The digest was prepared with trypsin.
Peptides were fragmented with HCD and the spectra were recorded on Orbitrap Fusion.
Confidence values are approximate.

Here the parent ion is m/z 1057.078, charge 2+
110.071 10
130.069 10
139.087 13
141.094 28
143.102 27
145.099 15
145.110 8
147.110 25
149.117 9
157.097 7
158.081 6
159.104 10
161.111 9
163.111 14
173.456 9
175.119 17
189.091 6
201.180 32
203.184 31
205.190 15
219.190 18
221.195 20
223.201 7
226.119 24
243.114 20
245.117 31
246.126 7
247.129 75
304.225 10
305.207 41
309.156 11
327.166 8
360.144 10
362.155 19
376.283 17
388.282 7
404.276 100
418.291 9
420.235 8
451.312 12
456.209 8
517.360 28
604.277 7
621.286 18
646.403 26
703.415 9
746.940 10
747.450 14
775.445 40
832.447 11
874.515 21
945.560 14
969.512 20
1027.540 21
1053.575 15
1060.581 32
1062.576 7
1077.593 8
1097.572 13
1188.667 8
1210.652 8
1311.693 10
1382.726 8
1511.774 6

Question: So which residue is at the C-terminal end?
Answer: Phenylalanine, written F.

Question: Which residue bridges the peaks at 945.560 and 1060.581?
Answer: The peaks are 115.021 apart, matching aspartate (D) with residue mass 115.027.

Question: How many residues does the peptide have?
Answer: It contains 13 residues.

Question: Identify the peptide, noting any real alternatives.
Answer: (+304.21)-VLEEVADK(+304.21)PQTEF
Probability: 0.99

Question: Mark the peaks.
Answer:
b1 404.276
b4 775.445
b7 1060.581
b2 517.360
b3 646.403
b5 874.515
y5 621.286
a1 376.283
y6 1053.575
a4 747.450
b6 945.560
PQT-18 internal 309.156
b8^2+ 746.940
PQTE internal 456.209
PQT internal 327.166

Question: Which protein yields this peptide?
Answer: Tripartite motif-containing protein 72 (MG53, A0A1W6R2B4), residues 225 to 237 (other genes whose proteins hold it: 6).

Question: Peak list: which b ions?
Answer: b1, b2, b3, b4, b5, b6, b7 and b8.